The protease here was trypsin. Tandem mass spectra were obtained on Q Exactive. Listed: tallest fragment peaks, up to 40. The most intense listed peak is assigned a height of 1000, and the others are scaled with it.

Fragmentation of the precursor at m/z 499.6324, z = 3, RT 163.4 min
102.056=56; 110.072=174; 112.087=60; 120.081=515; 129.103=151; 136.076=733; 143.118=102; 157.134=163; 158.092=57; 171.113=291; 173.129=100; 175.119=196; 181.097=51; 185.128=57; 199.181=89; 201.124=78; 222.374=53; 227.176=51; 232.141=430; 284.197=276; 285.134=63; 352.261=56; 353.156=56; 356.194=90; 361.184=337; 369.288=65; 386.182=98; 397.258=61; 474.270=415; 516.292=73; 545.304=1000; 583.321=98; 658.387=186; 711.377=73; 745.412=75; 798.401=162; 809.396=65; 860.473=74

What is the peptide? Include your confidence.
LGLLGLANSLAIEGR
Certainty: firm, 99%

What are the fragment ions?
545.304 = y5, 232.141 = y2, 474.270 = y4, 361.184 = y3, 171.113 = b2, 284.197 = b3, 175.119 = y1, 658.387 = y6, 157.134 = internal LA-CO, 143.118 = a2, 173.129 = internal SL-CO, 356.194 = internal GLAN, 199.181 = internal LL-CO, 201.124 = internal SL, 745.412 = y7, 112.087 = imm(R-NH3), 185.128 = internal LA, 158.092 = y1-NH3, 102.056 = imm(E), 181.097 = y3^2+, 227.176 = internal LL

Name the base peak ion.
At m/z 545.304: y5, corresponding to the last 5 residues (AIEGR), charge 1+.

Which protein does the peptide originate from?
Peroxisomal multifunctional enzyme type 2 (HSD17B4, P51659, Homo sapiens), residues 169 to 183.

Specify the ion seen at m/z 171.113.
The ion observed at m/z 171.113 is b2. It represents the first 2 residues (LG), charge 1+.